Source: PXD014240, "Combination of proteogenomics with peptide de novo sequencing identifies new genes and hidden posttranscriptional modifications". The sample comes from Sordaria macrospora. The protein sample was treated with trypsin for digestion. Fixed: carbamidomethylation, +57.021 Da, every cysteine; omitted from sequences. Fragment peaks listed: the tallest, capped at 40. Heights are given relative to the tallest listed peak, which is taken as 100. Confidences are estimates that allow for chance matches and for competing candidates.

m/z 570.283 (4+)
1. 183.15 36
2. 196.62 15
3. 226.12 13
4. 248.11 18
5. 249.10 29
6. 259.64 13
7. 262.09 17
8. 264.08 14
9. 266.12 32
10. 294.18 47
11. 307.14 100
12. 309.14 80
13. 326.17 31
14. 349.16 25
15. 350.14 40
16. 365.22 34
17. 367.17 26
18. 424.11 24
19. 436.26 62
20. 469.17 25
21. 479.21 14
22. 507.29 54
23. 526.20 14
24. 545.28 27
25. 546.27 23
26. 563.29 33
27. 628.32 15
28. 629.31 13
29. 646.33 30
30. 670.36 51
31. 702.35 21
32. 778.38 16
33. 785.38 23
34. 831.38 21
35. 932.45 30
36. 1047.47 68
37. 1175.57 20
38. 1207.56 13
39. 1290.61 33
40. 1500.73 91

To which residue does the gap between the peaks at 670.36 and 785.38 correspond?
Subtraction gives 115.02, which matches the residue mass of aspartate (D) (115.03).

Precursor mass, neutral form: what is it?
The value is 2277.103 Da, the product of (m/z − 1.00728) and 4.

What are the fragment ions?
y2 = 294.18; y3 = 365.22; y4 = 436.26; y5 = 507.29; y6 = 670.36; y7 = 785.38; y8 = 932.45; y9 = 1047.47; y10 = 1175.57; y11 = 1290.61; y12^2+ = 702.35; y13 = 1500.73; b2 = 266.12; b3 = 367.17; b5 = 563.29; b7 = 778.38; b2-18 = 248.11; b2-17 = 249.10; b3-18 = 349.16; b3-17 = 350.14; b5-18 = 545.28; b5-17 = 546.27; b6-18 = 646.33; int(PLD) = 326.17

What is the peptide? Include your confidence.
  QHTPVTNPLDKDFDYAAAFK 99%

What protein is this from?
Catalase-peroxidase (katG, A0A8S8ZXI8), residues 33 to 52.

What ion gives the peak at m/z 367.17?
For m/z 367.17, the assignment is b3: the first 3 residues (QHT), charge 1+.